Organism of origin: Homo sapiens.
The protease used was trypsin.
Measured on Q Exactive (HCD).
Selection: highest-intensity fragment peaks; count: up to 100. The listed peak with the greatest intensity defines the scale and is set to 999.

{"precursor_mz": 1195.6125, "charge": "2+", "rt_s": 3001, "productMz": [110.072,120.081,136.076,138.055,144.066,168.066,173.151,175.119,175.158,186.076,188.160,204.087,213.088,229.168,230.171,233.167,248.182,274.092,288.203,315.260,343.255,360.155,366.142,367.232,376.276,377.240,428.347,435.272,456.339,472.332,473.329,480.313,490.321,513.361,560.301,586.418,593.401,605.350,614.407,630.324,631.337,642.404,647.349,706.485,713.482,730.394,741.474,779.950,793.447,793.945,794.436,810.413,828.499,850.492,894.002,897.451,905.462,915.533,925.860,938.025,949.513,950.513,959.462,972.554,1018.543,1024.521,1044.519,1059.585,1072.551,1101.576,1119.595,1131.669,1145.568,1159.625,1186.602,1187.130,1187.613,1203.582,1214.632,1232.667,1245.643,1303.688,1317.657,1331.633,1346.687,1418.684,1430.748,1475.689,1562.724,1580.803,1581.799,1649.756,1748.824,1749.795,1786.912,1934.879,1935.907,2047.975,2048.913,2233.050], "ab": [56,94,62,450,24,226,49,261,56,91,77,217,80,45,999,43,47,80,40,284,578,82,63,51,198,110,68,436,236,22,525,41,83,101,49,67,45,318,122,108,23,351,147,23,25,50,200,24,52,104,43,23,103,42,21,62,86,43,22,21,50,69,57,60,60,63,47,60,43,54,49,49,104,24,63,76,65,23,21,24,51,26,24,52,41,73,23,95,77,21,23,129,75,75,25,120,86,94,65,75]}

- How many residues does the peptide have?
  20 amino acid residues.

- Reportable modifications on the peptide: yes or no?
  Yes, the following: a TMT 6/10/11-plex tag on the N-terminus.

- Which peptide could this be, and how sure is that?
  [TMT6plex]-LIGEVSSGSGETFSYPDFLR (almost certain, 99%)

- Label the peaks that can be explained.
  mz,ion
175.119,y_1
288.203,y_2
435.272,y_3
647.349,y_5
810.413,y_6
897.451,y_7
1044.519,y_8
1145.568,y_9
1331.633,y_11
1418.684,y_12
1475.689,y_13
1562.724,y_14
1649.756,y_15
1748.824,y_16
1934.879,y_18
2047.975,y_19
343.255,b_1
456.339,b_2
513.361,b_3
642.404,b_4
741.474,b_5
828.499,b_6
915.533,b_7
972.554,b_8
1059.585,b_9
1245.643,b_11
1346.687,b_12
1580.803,b_14
630.324,y_5-NH3
315.260,a_1
428.347,a_2
614.407,a_4
713.482,a_5
1186.602,precursor-H2O++
213.088,int. PD
360.155,int. PDF
120.081,imm F
136.076,imm Y
230.171,whole tag
1581.799,b_14 13C
Likely co-fragmented peptide: [TMT6plex]-FLDGNELTLADC[Carbamidomethyl]NLLPK[TMT6plex], charge 2, m/z 1196.16; its peaks: y_1 376.276, y_2 473.329, b_2 490.321, y_3 586.418, b_3 605.350, b_6 905.462, b_7 1018.543, b_8 1119.595, b_9 1232.667